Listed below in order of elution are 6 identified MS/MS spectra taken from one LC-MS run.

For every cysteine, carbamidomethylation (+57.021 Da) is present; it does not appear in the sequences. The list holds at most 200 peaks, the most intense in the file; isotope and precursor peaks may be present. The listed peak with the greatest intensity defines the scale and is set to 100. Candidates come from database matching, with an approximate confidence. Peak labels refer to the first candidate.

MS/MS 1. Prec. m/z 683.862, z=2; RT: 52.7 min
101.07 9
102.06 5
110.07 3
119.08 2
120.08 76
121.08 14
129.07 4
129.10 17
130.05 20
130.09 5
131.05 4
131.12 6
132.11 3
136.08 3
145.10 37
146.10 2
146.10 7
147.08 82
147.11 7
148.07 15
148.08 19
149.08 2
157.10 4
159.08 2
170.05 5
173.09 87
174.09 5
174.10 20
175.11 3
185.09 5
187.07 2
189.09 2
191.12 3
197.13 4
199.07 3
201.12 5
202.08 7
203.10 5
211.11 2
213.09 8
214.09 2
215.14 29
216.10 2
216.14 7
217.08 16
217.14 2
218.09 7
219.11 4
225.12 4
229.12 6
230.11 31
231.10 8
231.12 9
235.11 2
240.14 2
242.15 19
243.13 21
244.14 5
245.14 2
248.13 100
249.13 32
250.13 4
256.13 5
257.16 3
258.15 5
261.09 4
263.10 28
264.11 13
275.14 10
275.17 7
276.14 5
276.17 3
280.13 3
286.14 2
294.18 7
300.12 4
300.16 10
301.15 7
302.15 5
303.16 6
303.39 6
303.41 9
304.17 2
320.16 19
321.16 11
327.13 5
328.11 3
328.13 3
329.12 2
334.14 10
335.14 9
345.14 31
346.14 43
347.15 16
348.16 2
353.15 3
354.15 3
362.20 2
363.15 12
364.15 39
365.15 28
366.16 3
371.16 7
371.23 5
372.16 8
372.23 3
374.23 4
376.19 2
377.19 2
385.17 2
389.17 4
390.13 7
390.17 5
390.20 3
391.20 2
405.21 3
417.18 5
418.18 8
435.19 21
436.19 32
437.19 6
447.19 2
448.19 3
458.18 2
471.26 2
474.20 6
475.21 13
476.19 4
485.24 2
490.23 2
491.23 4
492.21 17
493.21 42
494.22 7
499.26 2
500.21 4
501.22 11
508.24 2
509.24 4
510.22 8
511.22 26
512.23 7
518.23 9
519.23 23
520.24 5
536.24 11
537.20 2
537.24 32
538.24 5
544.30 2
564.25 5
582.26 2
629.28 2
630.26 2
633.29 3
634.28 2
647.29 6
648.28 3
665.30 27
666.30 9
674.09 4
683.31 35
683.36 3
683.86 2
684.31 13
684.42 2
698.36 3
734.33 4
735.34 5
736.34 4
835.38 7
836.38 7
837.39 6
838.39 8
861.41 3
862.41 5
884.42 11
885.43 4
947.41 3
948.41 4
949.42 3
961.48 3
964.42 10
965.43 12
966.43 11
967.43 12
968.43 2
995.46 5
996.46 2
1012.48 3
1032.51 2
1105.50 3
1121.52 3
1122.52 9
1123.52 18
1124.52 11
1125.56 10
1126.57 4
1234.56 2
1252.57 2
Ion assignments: 101.07 imm(Q) | 102.06 imm(E) | 110.07 imm(H) | 129.10 y1-H2O | 130.09 y1-NH3 | 147.11 y1 | 225.12 b2-NH3 | 242.15 b2 | 257.16 y3-H2O | 258.15 y3-NH3 | 275.17 y3 | 276.17 y3 isotope | 362.20 y4 | 499.26 y5 | 683.86 parent 2+ | 698.36 y8 | 884.42 y10 | 885.43 y10 isotope | 995.46 y11-NH3 | 996.46 y11-NH3 isotope | 1012.48 y11 | 1125.56 y12 | 1126.57 y12 isotope
Match: LQIQGEGAAHSAGK (90%)

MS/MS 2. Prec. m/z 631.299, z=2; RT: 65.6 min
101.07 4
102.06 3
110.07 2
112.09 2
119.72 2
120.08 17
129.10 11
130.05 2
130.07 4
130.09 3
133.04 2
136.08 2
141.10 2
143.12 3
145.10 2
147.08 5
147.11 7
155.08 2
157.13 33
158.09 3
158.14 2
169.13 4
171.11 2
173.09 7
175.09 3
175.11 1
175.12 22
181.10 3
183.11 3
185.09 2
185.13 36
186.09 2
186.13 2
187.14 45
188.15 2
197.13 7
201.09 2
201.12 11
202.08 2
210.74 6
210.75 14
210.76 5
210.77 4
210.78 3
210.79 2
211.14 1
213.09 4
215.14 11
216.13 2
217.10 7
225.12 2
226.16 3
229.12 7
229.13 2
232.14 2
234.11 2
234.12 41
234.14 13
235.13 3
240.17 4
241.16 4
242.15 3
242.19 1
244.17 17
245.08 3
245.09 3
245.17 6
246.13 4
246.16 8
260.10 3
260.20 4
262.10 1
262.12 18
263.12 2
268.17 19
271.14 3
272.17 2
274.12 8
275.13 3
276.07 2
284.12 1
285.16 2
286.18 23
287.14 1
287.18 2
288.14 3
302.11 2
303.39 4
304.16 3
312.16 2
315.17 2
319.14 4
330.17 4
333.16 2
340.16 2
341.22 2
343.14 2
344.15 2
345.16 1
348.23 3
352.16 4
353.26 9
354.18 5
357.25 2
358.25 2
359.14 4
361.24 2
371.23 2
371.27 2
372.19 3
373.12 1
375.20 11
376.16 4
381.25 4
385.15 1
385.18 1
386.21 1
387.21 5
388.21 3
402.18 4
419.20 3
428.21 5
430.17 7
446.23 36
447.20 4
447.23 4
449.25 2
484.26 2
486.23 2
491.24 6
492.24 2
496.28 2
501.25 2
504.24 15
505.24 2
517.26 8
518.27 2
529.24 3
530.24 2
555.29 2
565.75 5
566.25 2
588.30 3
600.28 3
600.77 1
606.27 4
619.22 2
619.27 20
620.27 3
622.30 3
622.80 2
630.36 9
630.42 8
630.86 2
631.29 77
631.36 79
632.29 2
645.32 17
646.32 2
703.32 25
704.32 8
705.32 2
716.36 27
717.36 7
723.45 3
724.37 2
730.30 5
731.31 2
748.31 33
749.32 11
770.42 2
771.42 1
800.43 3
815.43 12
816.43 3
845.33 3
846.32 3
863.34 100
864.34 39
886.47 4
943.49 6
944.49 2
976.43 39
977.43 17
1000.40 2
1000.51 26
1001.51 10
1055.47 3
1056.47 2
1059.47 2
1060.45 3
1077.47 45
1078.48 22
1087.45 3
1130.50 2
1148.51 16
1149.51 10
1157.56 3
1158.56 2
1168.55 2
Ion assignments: 102.06 imm(E) | 112.09 imm(R-NH3) | 145.10 internal AT-CO | 155.08 internal AT-H2O | 157.13 a2 | 158.09 y1-NH3 | 158.14 a2 isotope | 173.09 internal AT | 175.12 y1 | 185.13 b2 | 186.13 b2 isotope | 187.14 internal TL-CO | 188.15 internal TL-CO isotope | 197.13 internal TL-H2O | 201.09 internal EA | 201.12 internal LD-CO | 215.14 internal TL | 229.12 internal LD | 245.08 internal DE | 268.17 b3-H2O | 286.18 b3 | 287.14 y2-NH3 | 287.18 b3 isotope | 304.16 y2 | 312.16 internal TLD-H2O | 330.17 internal TLD | 375.20 y3 | 381.25 b4-H2O | 486.23 y4-H2O | 496.28 b5-H2O | 504.24 y4 | 505.24 y4 isotope | 530.24 y9-H2O 2+ | 565.75 y10-H2O 2+ | 566.25 y10-H2O 2+ isotope | 619.27 y5 | 620.27 y5 isotope | 622.30 parent-H2O 2+ | 622.80 parent-H2O 2+ isotope | 730.30 y6-H2O | 731.31 y6-H2O isotope | 748.31 y6 | 749.32 y6 isotope | 845.33 y7-H2O | 846.32 y7-NH3 | 863.34 y7 | 864.34 y7 isotope | 976.43 y8 | 977.43 y8 isotope | 1059.47 y9-H2O | 1060.45 y9-NH3 | 1077.47 y9 | 1078.48 y9 isotope | 1130.50 y10-H2O | 1148.51 y10 | 1149.51 y10 isotope
Match: LATLDEDEAER (99%)

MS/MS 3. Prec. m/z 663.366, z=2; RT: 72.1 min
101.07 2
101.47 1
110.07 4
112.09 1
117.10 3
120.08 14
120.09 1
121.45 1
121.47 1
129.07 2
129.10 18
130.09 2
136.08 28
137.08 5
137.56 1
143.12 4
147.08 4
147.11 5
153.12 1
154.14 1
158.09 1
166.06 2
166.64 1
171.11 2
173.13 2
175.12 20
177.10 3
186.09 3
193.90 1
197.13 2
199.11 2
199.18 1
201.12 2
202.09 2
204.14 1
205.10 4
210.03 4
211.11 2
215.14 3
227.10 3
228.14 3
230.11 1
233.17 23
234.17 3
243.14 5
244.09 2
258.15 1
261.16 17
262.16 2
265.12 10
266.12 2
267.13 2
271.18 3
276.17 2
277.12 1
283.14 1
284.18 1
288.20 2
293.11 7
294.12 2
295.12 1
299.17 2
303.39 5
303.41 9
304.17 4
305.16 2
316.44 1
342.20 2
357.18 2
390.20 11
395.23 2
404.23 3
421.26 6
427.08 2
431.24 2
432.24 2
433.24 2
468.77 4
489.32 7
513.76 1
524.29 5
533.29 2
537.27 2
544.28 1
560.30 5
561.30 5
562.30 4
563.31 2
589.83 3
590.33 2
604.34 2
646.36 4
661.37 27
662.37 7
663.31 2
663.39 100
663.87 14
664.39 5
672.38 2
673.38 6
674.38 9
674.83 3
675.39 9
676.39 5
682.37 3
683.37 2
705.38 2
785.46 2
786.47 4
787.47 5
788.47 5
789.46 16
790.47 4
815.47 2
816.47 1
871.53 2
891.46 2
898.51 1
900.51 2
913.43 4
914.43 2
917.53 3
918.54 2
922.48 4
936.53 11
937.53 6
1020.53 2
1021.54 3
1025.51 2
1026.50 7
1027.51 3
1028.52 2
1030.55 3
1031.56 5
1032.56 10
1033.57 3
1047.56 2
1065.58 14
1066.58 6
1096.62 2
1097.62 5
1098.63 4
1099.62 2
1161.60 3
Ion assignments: 112.09 imm(R-NH3) | 120.08 imm(F) | 158.09 y1-NH3 | 175.12 y1 | 233.17 a2 | 234.17 a2 isotope | 261.16 b2 | 262.16 b2 isotope | 390.20 b3 | 395.23 y7 2+ | 468.77 y8 2+ | 489.32 y4 | 524.29 y9-H2O 2+ | 533.29 y9 2+ | 537.27 b4 | 589.83 y10 2+ | 590.33 y10 2+ isotope | 604.34 y5 | 661.37 y6 | 662.37 y6 isotope | 789.46 y7 | 790.47 y7 isotope | 936.53 y8 | 937.53 y8 isotope | 1047.56 y9-H2O | 1065.58 y9 | 1066.58 y9 isotope
Match: FLEFKGDSVKR (99%)

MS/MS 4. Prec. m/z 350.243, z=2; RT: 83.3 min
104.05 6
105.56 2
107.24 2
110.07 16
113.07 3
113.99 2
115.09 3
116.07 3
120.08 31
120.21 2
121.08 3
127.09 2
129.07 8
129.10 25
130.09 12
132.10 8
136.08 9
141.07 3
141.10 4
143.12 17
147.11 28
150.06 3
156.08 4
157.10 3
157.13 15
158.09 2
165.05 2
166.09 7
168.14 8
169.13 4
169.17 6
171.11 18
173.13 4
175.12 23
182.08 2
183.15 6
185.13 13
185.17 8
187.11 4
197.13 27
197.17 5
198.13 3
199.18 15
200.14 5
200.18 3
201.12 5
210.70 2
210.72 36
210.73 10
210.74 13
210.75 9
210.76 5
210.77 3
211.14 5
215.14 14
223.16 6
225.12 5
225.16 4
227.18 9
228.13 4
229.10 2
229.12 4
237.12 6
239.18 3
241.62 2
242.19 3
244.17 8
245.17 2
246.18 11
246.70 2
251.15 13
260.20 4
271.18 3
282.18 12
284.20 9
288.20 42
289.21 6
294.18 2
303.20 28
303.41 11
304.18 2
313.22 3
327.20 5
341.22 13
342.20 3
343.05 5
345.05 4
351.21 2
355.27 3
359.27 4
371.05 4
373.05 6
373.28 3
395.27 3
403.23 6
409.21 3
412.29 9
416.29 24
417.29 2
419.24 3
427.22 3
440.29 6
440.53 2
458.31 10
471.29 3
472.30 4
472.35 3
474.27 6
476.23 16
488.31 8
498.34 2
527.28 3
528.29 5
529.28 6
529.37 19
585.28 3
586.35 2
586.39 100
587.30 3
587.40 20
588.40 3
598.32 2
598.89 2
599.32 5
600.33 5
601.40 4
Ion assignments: 129.10 y1-H2O | 130.09 y1-NH3 | 143.12 a2 | 147.11 y1 | 171.11 b2 | 246.18 y2 | 284.20 b3 | 303.20 y3 | 341.22 internal GLIG | 416.29 y4 | 417.29 y4 isotope | 529.37 y5 | 586.39 y6 | 587.40 y6 isotope | 588.40 y6 2nd isotope
Match: LGLIGVK (98%)

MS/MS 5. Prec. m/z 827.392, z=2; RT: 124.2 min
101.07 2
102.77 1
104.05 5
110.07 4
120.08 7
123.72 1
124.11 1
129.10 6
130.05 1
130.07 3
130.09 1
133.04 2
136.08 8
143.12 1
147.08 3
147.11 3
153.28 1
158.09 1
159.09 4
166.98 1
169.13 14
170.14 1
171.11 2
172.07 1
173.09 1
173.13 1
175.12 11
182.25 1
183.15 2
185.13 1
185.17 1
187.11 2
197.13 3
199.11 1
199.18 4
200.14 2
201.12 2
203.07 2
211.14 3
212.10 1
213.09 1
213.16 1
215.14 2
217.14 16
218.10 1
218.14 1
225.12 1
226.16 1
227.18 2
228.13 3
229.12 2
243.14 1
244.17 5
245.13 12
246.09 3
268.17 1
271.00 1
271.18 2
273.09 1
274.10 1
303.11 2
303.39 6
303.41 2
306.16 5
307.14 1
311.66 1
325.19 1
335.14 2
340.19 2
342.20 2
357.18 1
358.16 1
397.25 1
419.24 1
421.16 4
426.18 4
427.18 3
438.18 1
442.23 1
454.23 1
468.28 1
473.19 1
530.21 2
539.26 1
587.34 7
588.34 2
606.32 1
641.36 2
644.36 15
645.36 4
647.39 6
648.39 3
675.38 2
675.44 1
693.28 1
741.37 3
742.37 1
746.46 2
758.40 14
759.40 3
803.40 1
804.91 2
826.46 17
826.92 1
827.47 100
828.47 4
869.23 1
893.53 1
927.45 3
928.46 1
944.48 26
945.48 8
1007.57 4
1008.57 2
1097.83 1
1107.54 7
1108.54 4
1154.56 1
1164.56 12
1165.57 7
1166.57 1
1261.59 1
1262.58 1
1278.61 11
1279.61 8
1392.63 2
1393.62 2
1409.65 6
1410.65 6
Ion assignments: 104.05 imm(M) | 136.08 imm(Y) | 158.09 y1-NH3 | 159.09 imm(W) | 172.07 internal NG | 175.12 y1 | 185.13 internal AL | 217.14 a2 | 218.10 internal MN-CO | 218.14 a2 isotope | 245.13 b2 | 246.09 internal MN | 303.11 internal MNG | 306.16 y2 | 335.14 internal NGY | 358.16 b3-H2O | 419.24 y3 | 473.19 b4-NH3 | 530.21 b5-NH3 | 587.34 y5 | 588.34 y5 isotope | 644.36 y6 | 645.36 y6 isotope | 693.28 b6-NH3 | 741.37 y7-NH3 | 742.37 y7-NH3 isotope | 758.40 y7 | 759.40 y7 isotope | 927.45 y8-NH3 | 928.46 y8-NH3 isotope | 944.48 y8 | 945.48 y8 isotope | 1107.54 y9 | 1108.54 y9 isotope | 1164.56 y10 | 1165.57 y10 isotope | 1166.57 y10 2nd isotope | 1261.59 y11-NH3 | 1278.61 y11 | 1279.61 y11 isotope | 1392.63 y12-NH3 | 1393.62 y12-NH3 isotope | 1409.65 y12 | 1410.65 y12 isotope
Match: LMMNGYWNGPALMR (99%)

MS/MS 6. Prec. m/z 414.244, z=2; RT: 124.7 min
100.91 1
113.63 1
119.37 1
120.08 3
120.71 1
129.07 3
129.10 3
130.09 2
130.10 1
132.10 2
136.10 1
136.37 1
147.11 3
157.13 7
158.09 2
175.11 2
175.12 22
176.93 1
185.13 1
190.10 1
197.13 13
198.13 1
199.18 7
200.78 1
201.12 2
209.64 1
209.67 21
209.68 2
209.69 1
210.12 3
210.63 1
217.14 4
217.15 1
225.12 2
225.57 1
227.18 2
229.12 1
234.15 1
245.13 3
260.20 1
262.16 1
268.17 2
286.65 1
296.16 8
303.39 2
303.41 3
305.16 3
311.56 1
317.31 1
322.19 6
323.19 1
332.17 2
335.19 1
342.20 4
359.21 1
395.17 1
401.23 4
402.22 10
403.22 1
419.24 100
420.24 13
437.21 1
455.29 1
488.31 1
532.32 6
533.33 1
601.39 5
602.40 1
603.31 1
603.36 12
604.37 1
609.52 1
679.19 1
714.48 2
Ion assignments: 120.08 imm(F) | 157.13 internal IA-CO | 158.09 y1-NH3 | 175.12 y1 | 185.13 internal IA | 197.13 a2 | 198.13 a2 isotope | 217.14 internal PF-CO | 225.12 b2 | 245.13 internal PF | 268.17 a3 | 296.16 b3 | 305.16 y2-NH3 | 322.19 y2 | 323.19 y2 isotope | 401.23 y3-H2O | 402.22 y3-NH3 | 403.22 y3-NH3 isotope | 419.24 y3 | 420.24 y3 isotope | 532.32 y4 | 533.33 y4 isotope | 603.36 y5 | 604.37 y5 isotope
Match: (pyro)-QIALPFR (98%)

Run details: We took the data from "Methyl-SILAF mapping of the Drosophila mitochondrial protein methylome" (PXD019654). Organism(s): Drosophila melanogaster. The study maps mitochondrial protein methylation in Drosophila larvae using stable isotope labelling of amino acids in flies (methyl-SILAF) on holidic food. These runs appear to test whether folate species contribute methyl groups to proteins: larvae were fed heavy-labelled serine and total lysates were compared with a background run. Digestion: trypsin. Tandem mass spectra were obtained by HCD.